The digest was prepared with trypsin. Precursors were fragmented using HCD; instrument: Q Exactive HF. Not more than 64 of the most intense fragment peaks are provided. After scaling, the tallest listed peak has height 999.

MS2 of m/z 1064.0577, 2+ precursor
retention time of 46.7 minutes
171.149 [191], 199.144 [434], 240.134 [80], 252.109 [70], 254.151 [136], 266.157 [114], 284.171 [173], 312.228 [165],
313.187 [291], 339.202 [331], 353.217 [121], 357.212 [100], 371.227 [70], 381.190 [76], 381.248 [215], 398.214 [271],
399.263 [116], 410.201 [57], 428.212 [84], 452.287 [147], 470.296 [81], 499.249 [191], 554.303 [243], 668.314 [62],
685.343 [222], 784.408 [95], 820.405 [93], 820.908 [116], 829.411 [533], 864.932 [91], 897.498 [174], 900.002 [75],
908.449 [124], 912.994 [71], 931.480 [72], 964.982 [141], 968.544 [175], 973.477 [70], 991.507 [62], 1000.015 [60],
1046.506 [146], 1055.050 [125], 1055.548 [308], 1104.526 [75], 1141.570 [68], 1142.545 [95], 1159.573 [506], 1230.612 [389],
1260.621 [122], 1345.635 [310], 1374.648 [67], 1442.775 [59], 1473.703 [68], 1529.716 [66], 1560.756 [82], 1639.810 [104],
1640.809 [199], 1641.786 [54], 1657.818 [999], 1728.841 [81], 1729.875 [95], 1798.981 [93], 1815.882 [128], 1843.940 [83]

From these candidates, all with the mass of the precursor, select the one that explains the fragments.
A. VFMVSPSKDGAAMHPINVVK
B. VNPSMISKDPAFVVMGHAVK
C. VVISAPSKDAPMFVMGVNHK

Answer: C
Ion types: b and y; matched: 1 for A, 0 for B and 25 for C.

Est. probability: 99%
Peak assignments:
mz,ion
284.171,y2 +HK
398.214,y3 +N
554.303,y5 +GV
685.343,y6 +M
784.408,y7 +V
931.480,y8 +F
1159.573,y10 +PM
1230.612,y11 +A
1345.635,y12 +D
1560.756,y14 +SK
1657.818,y15 +P
829.411,y15^2
1728.841,y16 +A
864.932,y16^2
1815.882,y17 +S
908.449,y17^2
964.982,y18^2 +I
199.144,b2 +VV
312.228,b3 +I
399.263,b4 +S
470.296,b5 +A
897.498,b9
968.544,b10 +A
1442.775,b14
1843.940,b18
381.190,y3-17
668.314,y6-17
1142.545,y10-17
1639.810,y15-18
820.405,y15-18^2
381.248,b4-18
452.287,b5-18
171.149,a2
1055.050,precursor-18^2
1055.548,precursor-17^2
252.109,internal NH
313.187,internal PSK
371.227,internal VISA
428.212,internal PSKD
499.249,internal PSKDA
820.908,y15-18^2 iso1
1640.809,y15-18 iso1